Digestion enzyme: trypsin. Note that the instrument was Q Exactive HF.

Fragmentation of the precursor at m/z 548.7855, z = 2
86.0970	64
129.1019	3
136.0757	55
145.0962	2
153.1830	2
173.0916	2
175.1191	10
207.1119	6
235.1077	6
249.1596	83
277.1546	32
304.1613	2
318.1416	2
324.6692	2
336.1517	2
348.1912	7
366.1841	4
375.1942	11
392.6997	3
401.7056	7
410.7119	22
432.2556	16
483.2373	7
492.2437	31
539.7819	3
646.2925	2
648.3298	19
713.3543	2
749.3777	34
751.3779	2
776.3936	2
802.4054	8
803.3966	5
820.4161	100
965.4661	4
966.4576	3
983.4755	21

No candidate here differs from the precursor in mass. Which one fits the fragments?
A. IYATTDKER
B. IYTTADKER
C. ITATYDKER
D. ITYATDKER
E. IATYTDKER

A (IYATTDKER).

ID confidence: confident
Fragment ions: 86.0970 = imm L/I, 136.0757 = imm Y, 145.0962 = int(AT-CO), 173.0916 = int(AT), 175.1191 = y1, 207.1119 = int(YA-CO), 235.1077 = int(YA), 249.1596 = a2, 277.1546 = b2, 304.1613 = y2, 324.6692 = y5++, 348.1912 = b3, 366.1841 = y6-H2O++, 375.1942 = y6++, 401.7056 = y7-H2O++, 410.7119 = y7++, 432.2556 = y3, 483.2373 = y8-H2O++, 492.2437 = y8++, 539.7819 = parent-H2O++, 648.3298 = y5, 749.3777 = y6, 802.4054 = y7-H2O, 803.3966 = y7-NH3, 820.4161 = y7, 965.4661 = y8-H2O, 966.4576 = y8-NH3, 983.4755 = y8